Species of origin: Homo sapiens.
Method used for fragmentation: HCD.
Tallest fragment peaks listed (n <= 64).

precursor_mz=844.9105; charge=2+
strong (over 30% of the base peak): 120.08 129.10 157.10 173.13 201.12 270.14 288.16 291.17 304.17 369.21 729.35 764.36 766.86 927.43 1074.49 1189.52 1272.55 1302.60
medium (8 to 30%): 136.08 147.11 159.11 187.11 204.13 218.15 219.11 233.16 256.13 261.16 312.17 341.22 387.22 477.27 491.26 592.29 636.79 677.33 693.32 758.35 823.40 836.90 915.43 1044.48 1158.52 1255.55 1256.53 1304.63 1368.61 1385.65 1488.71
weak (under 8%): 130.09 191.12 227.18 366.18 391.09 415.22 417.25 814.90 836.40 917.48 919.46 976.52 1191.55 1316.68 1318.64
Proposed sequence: SISVIDFYSGEC[Carbamidomethyl]IAK
Assignment confidence: almost certain
Mods: carbamidomethylation on C12 | Calculated mass: 1687.8127 Da | Error: -3.7 ppm | Explained intensity: 56% | Backbone bonds with an ion: 11 of 14 | Neutral mass: 1687.806 Da | Order not fixed by the main ion series: S1-I2, G10-E11, C12-I13
Ion assignments:
147.11 y1
218.15 y2
491.26 y4
677.33 y6
764.36 y7
927.43 y8
1074.49 y9
1189.52 y10
1302.60 y11
1488.71 y13
201.12 b2
288.16 b3
387.22 b4
129.10 y1-H2O
130.09 y1-NH3
270.14 b3-H2O
369.21 b4-H2O
173.13 a2
836.40 precursor-NH3^2
159.11 internal SV-CO
187.11 internal SV
415.22 internal SVID
120.08 immonium F
136.08 immonium Y
836.90 precursor-NH3^2 iso1